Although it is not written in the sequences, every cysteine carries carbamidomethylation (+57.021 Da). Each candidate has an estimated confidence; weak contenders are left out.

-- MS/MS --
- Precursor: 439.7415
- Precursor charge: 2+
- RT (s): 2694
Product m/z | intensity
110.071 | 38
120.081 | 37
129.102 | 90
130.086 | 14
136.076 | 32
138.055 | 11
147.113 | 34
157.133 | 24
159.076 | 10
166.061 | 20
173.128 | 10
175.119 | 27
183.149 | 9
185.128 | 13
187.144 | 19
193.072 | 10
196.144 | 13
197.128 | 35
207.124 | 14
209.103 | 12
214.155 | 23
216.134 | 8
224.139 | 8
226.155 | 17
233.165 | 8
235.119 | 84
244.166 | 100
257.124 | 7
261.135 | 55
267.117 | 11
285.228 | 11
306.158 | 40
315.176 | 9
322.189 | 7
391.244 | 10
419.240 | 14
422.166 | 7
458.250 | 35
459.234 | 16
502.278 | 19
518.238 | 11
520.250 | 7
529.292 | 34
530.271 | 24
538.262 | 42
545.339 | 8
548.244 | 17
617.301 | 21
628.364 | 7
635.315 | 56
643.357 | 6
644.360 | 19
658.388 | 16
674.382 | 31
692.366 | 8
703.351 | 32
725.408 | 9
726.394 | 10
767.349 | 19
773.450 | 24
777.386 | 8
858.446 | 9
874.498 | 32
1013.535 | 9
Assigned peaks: 110.071: imm H; 129.102: y1-H2O; 130.086: y1-NH3; 147.113: y1; 207.124: a2; 226.155: y2-H2O; 235.119: b2; 244.166: y2; 306.158: b3; 322.189: internal HAL; 391.244: a4; 419.240: b4; 502.278: b5-H2O; 617.301: b6-H2O; 635.315: b6; 644.360: y6
Plausible peptides:
- PHALTDPK	secure, 99%
Precursor mass error: +3.0 ppm
Matched intensity: 41%
Bond coverage: 5 of 7
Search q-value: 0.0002
Observed mass: 877.468 Da
Cleavage: one end was not made by the enzyme
Order not shown by the fragments: P1-H2, T5-D6

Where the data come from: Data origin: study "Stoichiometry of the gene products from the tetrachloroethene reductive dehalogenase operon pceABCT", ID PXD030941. enzyme=trypsin. What were the spectra measured on? Orbitrap Exploris 480.